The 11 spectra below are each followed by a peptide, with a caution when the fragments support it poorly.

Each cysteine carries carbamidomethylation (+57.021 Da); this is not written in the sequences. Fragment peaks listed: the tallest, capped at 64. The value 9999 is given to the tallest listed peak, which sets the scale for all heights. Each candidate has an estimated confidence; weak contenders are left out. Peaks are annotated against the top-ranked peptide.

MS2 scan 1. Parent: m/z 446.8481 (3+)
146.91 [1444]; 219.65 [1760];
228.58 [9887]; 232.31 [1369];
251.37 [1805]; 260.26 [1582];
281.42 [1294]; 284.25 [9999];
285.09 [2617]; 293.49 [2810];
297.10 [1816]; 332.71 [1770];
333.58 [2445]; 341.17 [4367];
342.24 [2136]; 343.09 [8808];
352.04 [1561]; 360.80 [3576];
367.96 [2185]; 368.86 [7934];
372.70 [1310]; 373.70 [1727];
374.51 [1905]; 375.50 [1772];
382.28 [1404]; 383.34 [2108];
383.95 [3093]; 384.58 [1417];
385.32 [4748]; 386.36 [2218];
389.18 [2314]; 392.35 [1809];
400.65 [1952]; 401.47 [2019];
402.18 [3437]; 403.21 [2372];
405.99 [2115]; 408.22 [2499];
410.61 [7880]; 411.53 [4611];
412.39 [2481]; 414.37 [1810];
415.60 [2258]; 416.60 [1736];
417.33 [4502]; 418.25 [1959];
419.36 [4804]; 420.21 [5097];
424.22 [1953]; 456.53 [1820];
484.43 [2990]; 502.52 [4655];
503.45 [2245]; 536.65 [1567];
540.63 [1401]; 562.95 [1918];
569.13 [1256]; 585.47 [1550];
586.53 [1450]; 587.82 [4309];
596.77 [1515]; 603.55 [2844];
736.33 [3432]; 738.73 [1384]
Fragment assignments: -
Top hit: not identified

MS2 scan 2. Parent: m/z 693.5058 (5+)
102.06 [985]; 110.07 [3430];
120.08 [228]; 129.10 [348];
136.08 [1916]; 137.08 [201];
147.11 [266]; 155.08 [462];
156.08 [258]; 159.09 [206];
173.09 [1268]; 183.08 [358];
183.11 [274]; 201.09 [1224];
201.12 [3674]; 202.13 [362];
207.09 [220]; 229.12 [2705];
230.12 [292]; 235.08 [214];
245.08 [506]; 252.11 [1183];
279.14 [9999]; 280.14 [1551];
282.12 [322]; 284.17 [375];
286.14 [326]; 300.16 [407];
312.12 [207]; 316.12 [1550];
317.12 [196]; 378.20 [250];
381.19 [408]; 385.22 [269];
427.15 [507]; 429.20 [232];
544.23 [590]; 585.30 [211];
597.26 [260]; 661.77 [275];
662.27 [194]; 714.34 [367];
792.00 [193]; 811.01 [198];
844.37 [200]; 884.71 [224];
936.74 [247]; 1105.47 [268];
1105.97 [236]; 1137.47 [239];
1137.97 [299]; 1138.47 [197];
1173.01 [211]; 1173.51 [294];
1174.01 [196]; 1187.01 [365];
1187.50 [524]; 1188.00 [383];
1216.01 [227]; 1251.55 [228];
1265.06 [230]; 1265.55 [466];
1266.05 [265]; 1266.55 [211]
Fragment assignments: -
Top hit: not identified

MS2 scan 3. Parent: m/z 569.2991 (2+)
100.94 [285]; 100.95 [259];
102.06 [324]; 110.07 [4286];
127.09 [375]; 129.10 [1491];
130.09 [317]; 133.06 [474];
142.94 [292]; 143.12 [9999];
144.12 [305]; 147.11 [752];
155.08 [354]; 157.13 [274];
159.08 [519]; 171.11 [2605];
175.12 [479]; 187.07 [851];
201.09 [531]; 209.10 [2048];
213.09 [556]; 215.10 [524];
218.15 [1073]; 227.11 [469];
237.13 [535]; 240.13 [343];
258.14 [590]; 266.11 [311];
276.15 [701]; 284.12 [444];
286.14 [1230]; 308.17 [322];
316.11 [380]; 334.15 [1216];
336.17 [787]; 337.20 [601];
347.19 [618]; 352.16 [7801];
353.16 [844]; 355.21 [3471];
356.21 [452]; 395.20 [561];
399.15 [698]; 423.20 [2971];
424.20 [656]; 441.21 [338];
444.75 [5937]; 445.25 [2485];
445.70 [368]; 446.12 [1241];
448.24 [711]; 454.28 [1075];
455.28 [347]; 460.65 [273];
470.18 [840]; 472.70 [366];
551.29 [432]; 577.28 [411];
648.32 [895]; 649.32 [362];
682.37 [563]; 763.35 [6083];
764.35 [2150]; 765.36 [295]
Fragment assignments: -
Top hit: unknown

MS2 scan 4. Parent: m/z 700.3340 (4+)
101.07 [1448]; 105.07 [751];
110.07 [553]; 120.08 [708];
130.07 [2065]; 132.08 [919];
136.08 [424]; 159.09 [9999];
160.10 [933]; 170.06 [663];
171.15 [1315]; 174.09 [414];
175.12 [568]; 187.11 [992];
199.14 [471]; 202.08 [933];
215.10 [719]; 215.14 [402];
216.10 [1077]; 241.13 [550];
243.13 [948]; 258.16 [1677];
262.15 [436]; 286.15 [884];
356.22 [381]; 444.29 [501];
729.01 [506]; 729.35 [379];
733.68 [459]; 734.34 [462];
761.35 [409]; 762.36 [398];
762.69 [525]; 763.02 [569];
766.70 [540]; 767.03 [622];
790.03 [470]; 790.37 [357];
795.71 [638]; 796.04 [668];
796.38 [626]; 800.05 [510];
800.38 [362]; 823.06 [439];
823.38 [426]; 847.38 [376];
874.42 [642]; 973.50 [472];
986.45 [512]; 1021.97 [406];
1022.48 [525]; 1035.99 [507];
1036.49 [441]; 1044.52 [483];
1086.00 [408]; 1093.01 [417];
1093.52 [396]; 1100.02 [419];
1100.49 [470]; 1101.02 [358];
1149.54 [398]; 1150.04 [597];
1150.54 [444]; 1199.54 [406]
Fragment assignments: -
Top hit: no peptide assigned

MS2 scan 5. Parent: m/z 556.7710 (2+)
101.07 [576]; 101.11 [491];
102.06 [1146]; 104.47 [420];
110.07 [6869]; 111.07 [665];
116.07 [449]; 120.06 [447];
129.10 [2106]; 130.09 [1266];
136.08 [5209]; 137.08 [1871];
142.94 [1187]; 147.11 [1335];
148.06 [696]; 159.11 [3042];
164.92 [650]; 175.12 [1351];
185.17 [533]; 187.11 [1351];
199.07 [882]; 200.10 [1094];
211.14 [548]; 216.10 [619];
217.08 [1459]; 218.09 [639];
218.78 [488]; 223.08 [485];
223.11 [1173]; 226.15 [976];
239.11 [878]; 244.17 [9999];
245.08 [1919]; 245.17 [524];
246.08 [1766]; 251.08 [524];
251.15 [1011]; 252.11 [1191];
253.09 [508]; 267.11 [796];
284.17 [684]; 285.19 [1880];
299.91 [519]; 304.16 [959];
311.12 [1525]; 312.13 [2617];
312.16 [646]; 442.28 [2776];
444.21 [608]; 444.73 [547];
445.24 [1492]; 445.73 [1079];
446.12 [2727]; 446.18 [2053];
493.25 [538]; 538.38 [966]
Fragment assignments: -
Top hit: not identified

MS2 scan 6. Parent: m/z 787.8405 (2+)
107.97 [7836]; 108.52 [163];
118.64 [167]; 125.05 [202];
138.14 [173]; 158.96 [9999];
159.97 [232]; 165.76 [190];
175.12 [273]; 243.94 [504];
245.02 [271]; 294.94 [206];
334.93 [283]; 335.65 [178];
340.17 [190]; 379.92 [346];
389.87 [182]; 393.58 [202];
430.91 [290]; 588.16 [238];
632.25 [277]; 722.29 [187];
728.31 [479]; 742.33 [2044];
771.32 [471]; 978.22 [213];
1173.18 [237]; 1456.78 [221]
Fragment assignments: -
Top hit: unknown

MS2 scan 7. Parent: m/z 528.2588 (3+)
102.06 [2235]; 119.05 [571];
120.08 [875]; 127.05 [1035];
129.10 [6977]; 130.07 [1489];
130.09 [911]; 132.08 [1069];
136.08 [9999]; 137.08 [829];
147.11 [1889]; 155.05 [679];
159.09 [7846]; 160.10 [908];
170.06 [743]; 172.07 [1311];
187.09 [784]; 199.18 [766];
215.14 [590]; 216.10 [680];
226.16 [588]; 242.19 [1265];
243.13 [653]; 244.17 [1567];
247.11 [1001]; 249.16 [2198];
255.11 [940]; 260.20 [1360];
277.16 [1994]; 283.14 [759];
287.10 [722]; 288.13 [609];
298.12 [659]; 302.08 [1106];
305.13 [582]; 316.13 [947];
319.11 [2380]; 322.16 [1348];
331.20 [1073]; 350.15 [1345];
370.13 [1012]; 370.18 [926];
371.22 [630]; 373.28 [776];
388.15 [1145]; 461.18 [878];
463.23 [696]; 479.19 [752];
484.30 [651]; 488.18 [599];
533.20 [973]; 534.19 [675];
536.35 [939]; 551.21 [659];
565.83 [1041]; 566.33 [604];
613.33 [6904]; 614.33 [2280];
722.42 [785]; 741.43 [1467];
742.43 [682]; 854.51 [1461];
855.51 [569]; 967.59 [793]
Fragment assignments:
* 147.11 = y1
* 260.20 = y2
* 331.20 = y3
* 613.33 = y5
* 741.43 = y6
* 854.51 = y7
* 967.59 = y8
* 484.30 = y8(2+)
* 129.10 = y1-18
* 155.05 = b2-18
* 316.13 = b6-98(2+)
* 242.19 = y2-18 or b3-98
* 322.16 = b3-18 or y6-98(2+)
* 136.08 = imm. Y
* 614.33 = y5 M+1
* 742.43 = y6 M+1
* 855.51 = y7 M+1
Top hit: GDS[Phospho]YIILKT[Phospho]TALK (toss-up, 60%); GDS[Phospho]YIILKTT[Phospho]ALK (toss-up, 40%)

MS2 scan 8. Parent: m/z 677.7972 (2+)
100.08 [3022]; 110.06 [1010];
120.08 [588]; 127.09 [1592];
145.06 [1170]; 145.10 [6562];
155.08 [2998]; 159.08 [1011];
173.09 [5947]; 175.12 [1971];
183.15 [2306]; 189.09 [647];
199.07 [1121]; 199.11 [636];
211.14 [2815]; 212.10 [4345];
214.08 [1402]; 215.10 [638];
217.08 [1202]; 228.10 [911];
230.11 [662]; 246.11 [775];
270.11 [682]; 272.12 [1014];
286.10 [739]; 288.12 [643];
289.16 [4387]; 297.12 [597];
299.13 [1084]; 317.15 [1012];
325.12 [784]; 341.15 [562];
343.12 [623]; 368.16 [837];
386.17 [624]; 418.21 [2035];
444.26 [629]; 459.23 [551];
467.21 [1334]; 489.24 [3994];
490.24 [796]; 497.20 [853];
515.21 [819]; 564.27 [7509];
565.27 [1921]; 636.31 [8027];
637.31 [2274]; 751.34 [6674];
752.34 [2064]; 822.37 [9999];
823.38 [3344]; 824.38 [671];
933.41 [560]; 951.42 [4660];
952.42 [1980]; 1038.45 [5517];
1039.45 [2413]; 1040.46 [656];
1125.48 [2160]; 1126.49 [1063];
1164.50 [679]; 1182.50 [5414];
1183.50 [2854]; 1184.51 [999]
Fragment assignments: -
Top hit: none found

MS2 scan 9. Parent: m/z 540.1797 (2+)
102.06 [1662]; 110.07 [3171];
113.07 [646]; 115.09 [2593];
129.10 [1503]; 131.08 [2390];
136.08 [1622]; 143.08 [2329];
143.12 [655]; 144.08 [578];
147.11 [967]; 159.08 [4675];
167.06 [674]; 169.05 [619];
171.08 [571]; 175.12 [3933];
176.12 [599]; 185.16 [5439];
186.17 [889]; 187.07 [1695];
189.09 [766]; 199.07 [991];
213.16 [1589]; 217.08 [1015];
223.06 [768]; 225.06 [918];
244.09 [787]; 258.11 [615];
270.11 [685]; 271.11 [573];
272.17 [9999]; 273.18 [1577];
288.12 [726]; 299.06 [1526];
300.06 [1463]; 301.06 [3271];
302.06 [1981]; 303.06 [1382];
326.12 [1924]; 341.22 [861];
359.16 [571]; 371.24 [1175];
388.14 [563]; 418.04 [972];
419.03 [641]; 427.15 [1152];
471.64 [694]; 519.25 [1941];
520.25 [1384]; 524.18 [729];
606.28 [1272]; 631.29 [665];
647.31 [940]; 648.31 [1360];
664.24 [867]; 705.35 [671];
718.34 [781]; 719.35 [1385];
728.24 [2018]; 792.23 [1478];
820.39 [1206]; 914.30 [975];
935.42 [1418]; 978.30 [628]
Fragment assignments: -
Top hit: none found

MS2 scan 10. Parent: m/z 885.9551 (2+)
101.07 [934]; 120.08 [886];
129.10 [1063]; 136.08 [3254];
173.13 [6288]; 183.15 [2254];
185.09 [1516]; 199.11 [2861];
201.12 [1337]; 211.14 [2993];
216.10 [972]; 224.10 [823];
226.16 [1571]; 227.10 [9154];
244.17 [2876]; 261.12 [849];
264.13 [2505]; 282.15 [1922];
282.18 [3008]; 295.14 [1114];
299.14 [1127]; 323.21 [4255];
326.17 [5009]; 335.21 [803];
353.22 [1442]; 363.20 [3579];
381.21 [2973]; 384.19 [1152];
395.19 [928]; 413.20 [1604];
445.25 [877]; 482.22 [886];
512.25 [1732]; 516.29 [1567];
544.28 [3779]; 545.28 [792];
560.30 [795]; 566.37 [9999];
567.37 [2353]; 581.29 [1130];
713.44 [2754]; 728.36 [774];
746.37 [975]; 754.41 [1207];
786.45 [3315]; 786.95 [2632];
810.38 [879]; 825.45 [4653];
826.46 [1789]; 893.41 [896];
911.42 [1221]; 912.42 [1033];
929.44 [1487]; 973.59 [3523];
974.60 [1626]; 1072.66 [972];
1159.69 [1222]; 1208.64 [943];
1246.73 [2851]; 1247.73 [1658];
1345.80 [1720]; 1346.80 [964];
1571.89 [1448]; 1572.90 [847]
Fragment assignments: -
Top hit: not identified

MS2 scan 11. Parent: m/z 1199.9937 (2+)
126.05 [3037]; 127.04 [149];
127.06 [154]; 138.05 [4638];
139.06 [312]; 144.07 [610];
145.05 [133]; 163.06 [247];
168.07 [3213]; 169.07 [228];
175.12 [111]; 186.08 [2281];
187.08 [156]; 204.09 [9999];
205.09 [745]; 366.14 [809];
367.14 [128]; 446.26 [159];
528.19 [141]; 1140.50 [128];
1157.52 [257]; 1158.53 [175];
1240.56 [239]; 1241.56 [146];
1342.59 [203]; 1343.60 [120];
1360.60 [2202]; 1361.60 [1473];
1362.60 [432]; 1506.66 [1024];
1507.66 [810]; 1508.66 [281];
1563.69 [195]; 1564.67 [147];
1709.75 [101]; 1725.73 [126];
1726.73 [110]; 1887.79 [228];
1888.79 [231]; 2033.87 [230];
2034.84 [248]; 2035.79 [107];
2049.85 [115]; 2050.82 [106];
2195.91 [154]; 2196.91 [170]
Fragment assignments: -
Top hit: no confident match

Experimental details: The analysed material came from Oryza sativa. The mass spectrometer used for acquisition was LTQ Orbitrap Velos. Fragment tolerance: 0.5 m/z.